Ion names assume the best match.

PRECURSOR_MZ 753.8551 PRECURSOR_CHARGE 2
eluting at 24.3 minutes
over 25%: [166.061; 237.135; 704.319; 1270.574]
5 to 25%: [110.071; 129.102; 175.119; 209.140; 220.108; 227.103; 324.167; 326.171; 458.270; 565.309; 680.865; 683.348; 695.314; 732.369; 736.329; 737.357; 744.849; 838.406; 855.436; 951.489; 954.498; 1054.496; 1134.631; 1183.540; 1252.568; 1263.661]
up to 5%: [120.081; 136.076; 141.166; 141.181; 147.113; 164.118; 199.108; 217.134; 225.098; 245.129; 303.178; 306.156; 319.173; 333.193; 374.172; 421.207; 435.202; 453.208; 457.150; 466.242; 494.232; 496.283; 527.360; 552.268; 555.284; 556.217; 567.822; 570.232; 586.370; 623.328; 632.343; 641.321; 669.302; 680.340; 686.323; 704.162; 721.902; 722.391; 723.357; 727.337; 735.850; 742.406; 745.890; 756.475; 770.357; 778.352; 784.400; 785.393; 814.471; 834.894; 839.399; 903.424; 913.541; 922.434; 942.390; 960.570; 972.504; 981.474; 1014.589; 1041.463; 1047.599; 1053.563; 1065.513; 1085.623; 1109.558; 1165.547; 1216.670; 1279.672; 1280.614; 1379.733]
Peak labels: 175.119 = y1+ +R; 319.173 = y3+ +GS; 466.242 = y4+ +F; 565.309 = y5+ +V; 680.340 = y6+ +D; 737.357 = y7+ +G; 838.406 = y8+ +T; 951.489 = y9+ +L; 1054.496 = y10+ +C; 1183.540 = y11+ +E; 1270.574 = y12+ +S; 704.319 = y13++ +H; 237.135 = b2+ +VH; 324.167 = b3+ +S; 453.208 = b4+ +E; 556.217 = b5+ +C; 669.302 = b6+ +L; 770.357 = b7+ +T; 942.390 = b9+ +GD; 1041.463 = b10+ +V; 1252.568 = y12-H2O+; 695.314 = y13-H2O++; 306.156 = b3-H2O+; 435.202 = b4-H2O+; 209.140 = a2+; 744.849 = precursor-H2O++; 225.098 = internal-HS; 457.150 = internal-HSEC; 110.071 = immonium H; 120.081 = immonium F
First choice: VHSECLTGDVFGSR
Posterior probability: 99%
Mods: none; Mass error: +1.6 ppm; Backbone bonds with an ion: 12 of 13; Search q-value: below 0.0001; From protein: Riboflavin biosynthesis protein RibBA (ribBA, B2UNE8); Measured neutral mass: 1505.696 Da
Another precursor seems to contribute: FPESSGFGIKPVSR [z=2] - 245.129 = b2+; 374.172 = b3+; 458.270 = y4+; 586.370 = y5+; 756.475 = y7+; 922.434 = b9+; 1047.599 = y10+; 1134.631 = y11+; 1263.661 = y12+

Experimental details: Organism(s): Akkermansia muciniphila ATCC BAA-835. Sample details: strain: MucT (ATCC BAA-835); material: cells; medium: basal medium; treatment: vehicle control; time: 12 h. Peptides were produced with trypsin as the protease. Mass spectrometer: Orbitrap Exploris 480. Fragmentation method: HCD.